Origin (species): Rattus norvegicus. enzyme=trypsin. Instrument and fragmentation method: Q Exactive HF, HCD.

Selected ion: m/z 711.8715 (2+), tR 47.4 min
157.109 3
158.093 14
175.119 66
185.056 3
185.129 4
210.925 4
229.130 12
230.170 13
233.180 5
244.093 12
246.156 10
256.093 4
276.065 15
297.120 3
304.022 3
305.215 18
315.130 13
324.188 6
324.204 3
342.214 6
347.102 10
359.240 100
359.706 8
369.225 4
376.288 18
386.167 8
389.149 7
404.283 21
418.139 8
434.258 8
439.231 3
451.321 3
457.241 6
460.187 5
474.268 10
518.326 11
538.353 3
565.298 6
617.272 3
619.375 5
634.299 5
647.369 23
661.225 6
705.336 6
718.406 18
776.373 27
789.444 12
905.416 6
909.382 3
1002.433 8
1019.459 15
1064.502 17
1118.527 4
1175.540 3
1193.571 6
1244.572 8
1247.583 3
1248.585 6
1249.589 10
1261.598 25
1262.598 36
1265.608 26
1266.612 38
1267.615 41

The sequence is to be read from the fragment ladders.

Precursor m/z 711.8715, charge 2+, neutral mass 1421.728 Da.

Take water plus a proton (19.018) as the start and read the y series from the C-terminus:
y1 175.119: +156.101 = R
y2 246.156: +71.037 = A
y3 359.240: +113.084 = L/I
y4 474.268: +115.028 = D
y5 634.299: +160.031 = C(+57.02)
y6 705.336: +71.037 = A
y7 776.373: +71.037 = A
y8 905.416: +129.043 = E
y9 1019.459: +114.043 = N
What is left from the last y ion to MH+: 403.28 = V with the terminal +304.21

b-ion series, N-terminus onward, starting at 1.007 (a proton):
b1 404.283: +403.276 = V with the terminal +304.21
b2 518.326: +114.043 = N
b3 647.369: +129.043 = E
b4 718.406: +71.037 = A
b5 789.444: +71.038 = A
b7 1064.502: +275.058 = a gap that fits C(+57.02) + D (order open)
Step from the last b ion to MH+ less water: 340.22 = a gap that this step does not resolve

Result: (tmtpro)-VNEAAC(cam)DIAR, 1421.726 Da (calculated). The mass differences alone cannot distinguish L from I.

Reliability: almost certain
Fragment ions: 175.119 y1+; 246.156 y2+; 359.240 y3+; 474.268 y4+; 634.299 y5+; 705.336 y6+; 776.373 y7+; 905.416 y8+; 1019.459 y9+; 404.283 b1+; 518.326 b2+; 647.369 b3+; 718.406 b4+; 789.444 b5+; 1064.502 b7+; 157.109 y1-H2O+; 158.093 y1-NH3+; 229.130 y2-NH3+; 342.214 y3-NH3+; 457.241 y4-NH3+; 617.272 y5-NH3+; 1002.433 y9-NH3+; 376.288 a1+; 619.375 a3+; 185.129 IA internal; 244.093 NE internal; 276.065 C(cam)D internal; 297.120 NEA-H2O internal; 315.130 NEA internal; 347.102 AC(cam)D internal; 386.167 NEAA internal; 389.149 C(cam)DI internal; 418.139 AAC(cam)D internal; 460.187 AC(cam)DI internal; 305.215 cleaved tag